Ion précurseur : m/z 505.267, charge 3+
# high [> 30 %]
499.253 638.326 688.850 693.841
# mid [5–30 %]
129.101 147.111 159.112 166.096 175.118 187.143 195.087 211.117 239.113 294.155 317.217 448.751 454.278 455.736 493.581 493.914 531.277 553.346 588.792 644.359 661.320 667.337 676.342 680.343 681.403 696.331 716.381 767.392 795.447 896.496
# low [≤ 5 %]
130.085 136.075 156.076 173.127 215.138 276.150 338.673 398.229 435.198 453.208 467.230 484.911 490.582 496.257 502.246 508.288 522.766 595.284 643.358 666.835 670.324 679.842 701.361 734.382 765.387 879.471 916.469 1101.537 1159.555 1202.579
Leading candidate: SVRPLQHTQYER, probable
Modifications: none; Molecular formula: C65H104N22O20; Theoretical neutral mass: 1512.7797 Da; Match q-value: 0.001; Protein: Dolichyl-diphosphooligosaccharide--protein glycosyltransferase 48 kDa subunit (DDOST, P39656); Residues: 409-420; Organism: Homo sapiens; Cleavage: one end was not made by the enzyme; Stretches of unproven order: S1-L5, Y10-E11
Peaks accounted for: 175.118 (y1 +R) | 467.230 (y3 +YE) | 595.284 (y4 +Q) | 696.331 (y5 +T) | 553.346 (b5) | 681.403 (b6 +Q) | 159.112 (a2) | 136.075 (imm Y)

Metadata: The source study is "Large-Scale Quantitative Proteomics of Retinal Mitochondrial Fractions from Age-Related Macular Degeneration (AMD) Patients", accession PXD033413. The biological material was derived from Homo sapiens. The sample: material: retinal pigment epithelium, organelle-enriched fraction; clinical group: early AMD (Minnesota Grading System stage 2). Proteolysis was carried out with trypsin. Data were collected on Orbitrap Fusion Lumos.